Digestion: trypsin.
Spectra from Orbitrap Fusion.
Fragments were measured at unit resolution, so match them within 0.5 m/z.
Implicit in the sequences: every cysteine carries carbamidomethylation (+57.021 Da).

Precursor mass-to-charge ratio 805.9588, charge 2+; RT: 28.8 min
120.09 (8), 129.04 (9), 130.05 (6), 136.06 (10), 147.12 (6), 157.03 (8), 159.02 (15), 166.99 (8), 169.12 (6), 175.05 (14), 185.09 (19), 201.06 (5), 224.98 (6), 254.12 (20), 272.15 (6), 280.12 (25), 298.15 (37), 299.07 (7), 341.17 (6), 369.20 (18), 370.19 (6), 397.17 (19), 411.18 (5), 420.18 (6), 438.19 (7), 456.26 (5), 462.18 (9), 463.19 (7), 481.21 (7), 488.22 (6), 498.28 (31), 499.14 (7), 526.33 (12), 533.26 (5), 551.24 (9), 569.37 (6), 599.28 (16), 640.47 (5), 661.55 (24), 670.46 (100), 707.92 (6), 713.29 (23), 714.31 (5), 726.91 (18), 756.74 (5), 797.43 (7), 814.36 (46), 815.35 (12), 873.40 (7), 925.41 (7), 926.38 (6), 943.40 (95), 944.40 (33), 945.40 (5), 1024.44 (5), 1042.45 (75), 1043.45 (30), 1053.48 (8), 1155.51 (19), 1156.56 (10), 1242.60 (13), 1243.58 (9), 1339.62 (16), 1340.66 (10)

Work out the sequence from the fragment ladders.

At charge 2+, a precursor m/z of 805.9588 gives a neutral mass of 1609.903 Da.

y series, reading in from the C-terminus, initial value water plus a proton (19.018):
y1 175.05: +156.03 = R
y? 498.28: +323.23 = a gap that could be C(+57.02) + Y, or H + W
y? 599.28: +101.00 = T
y? 713.29: +114.01 = N
y? 814.36: +101.07 = T
y? 943.40: +129.04 = E
y? 1042.45: +99.05 = V
y? 1155.51: +113.06 = L/I
y? 1242.60: +87.09 = S
y? 1339.62: +97.02 = P
From the final y ion to the whole peptide (MH+): 271.29 = a gap that could be D + R

b ions read from the N-terminal end; the starting point is a proton (1.007):
b2 159.02: +158.01 = a gap that could be A + S, or G + T
b3 272.15: +113.13 = L/I
b4 369.20: +97.05 = P
b5 456.26: +87.06 = S

Partial sequence: [gap 158.01]LPSLVETNT[gap 323.23]R. Leu and Ile weigh the same, so both are written L.

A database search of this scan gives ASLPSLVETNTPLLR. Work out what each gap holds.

Gap 158.01 -> AS (158.069)
Gap 323.23 -> PLL (323.221)
Its calculated mass is 1609.904 Da, and the precursor gives 1609.903.

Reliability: 99%
Peak labels: 175.05 -> y1 +R, 498.28 -> y4 +PLL, 599.28 -> y5 +T, 713.29 -> y6 +N, 814.36 -> y7 +T, 943.40 -> y8 +E, 1042.45 -> y9 +V, 1155.51 -> y10 +L, 1242.60 -> y11 +S, 1339.62 -> y12 +P, 670.46 -> y12^2, 726.91 -> y13^2 +L, 159.02 -> b2 +AS, 272.15 -> b3 +L, 369.20 -> b4 +P, 456.26 -> b5 +S, 157.03 -> y1-H2O, 481.21 -> y4-NH3, 925.41 -> y8-H2O, 1024.44 -> y9-H2O, 254.12 -> b3-H2O, 438.19 -> b5-H2O, 551.24 -> b6-H2O, 341.17 -> a4, 370.19 -> b4+i, 499.14 -> y4+i, 714.31 -> y6+i, 815.35 -> y7+i, 944.40 -> y8+i, 1043.45 -> y9+i, 1156.56 -> y10+i, 1243.58 -> y11+i, 1340.66 -> y12+i